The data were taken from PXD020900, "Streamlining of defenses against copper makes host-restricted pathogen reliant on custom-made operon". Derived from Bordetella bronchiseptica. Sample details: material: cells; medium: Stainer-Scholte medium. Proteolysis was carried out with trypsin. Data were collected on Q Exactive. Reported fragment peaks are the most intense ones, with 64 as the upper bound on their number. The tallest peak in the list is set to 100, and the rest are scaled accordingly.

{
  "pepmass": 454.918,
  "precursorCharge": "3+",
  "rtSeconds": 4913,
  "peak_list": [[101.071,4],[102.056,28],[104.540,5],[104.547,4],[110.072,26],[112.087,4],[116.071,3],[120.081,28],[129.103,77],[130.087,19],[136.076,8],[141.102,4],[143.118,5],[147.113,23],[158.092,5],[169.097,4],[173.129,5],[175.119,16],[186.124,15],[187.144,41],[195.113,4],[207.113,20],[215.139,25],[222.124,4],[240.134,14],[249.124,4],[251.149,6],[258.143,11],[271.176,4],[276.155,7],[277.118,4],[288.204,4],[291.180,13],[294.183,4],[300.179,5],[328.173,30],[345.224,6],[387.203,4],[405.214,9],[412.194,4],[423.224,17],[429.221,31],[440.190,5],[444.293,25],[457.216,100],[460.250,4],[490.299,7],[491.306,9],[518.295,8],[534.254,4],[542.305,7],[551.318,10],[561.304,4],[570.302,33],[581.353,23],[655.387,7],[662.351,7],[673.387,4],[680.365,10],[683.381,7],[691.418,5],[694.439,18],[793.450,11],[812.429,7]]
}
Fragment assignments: 102.056 [immonium E], 112.087 [immonium R-NH3], 120.081 [immonium F], 129.103 [y_1-H2O], 130.087 [y_1-NH3], 147.113 [y_1], 258.143 [y_2-H2O], 276.155 [y_2], 300.179 [a_3], 328.173 [b_3], 405.214 [y_3-H2O], 423.224 [y_3], 429.221 [a_4], 440.190 [b_4-NH3], 457.216 [b_4], 518.295 [y_8^2], 534.254 [int(EKFE)], 542.305 [a_5], 551.318 [y_4], 570.302 [b_5], 655.387 [a_6], 662.351 [y_5-H2O], 680.365 [y_5], 683.381 [b_6], 793.450 [y_6], 812.429 [b_7]
Proposed peptide: RGNELLEKFEK
ID confidence: very strong
Modified residues: none | Molecular formula: C60H99N17O19 | Calculated mass: 1361.7303 Da | Source protein: sn-glycerol-3-phosphate-binding periplasmic protein UgpB (L490_2727, A0ABR4RK66) | Species: Bordetella bronchiseptica | Precursor neutral mass: 1361.732 Da | Order not shown by the fragments: R1-N3